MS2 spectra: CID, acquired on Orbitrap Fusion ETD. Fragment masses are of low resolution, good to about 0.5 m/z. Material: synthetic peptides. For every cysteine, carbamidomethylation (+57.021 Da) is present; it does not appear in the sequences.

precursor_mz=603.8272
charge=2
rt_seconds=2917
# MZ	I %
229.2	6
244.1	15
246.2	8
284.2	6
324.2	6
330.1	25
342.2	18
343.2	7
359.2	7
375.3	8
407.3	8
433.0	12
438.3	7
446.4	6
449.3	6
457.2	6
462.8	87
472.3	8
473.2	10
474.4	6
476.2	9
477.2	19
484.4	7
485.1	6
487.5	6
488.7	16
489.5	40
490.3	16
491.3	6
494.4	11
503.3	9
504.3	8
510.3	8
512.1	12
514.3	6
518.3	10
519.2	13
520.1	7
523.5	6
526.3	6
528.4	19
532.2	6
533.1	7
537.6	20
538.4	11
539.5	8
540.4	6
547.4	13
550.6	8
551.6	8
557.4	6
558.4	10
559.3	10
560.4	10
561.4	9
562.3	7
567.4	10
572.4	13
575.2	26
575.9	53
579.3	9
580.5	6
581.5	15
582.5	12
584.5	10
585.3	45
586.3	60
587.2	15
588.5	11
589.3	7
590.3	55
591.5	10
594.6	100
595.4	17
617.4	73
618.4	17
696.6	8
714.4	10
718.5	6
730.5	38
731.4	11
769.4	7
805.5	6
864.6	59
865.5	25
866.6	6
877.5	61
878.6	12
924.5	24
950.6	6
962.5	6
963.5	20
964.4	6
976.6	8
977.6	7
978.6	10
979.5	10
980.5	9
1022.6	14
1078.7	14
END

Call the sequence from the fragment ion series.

The precursor at m/z 603.8272 with charge 2+ has a neutral mass of 1205.640 Da.

Series: y; read from: C-terminus; start: water plus a proton (19.018):
y2 244.1: +225.1 = a mass that would fit K/Q + P
y3 407.3: +163.2 = Y
y5 617.4: +210.1 = a mass that would fit L/I + P
y6 730.5: +113.1 = L/I
y7 877.5: +147.0 = F
y8 976.6: +99.1 = V
Taking the last y ion from MH+ leaves 230.0 = a mass that would fit D + D, or E + T, or M + V

b series, read from the N-terminus, beginning at a proton (1.007):
b(n) 330.1: +329.1 = a gap that this step does not resolve
b(n) 477.2: +147.1 = F
b(n) 590.3: +113.1 = L/I
b(n) 963.5: +373.2 = a gap that this step does not resolve
Step from the last b ion to MH+ less water: 225.1 = a mass that would fit K/Q + P

These singly charged ions give only part of the sequence: [gap 230.0]VFL[gap 210.1]Y[gap 225.1]. L = Leu or Ile.

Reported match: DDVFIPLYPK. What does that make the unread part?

230.0: DD, 230.054 by calculation
210.1: PL, 210.137 by calculation
225.1: PK, 225.148 by calculation
Total: 1205.633 Da calculated, 1205.640 Da from the precursor.

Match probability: 99%
Peak identities: 244.1 y2; 407.3 y3; 617.4 y5; 730.5 y6; 877.5 y7; 976.6 y8; 330.1 b3; 477.2 b4; 590.3 b5; 963.5 b8; 503.3 y4-NH3; 572.4 b5-H2O; 449.3 a4; 594.6 p-H2O++; 591.5 b5 13C; 618.4 y5 13C; 731.4 y6 13C; 878.6 y7 13C; 964.4 b8 13C; 977.6 y8 13C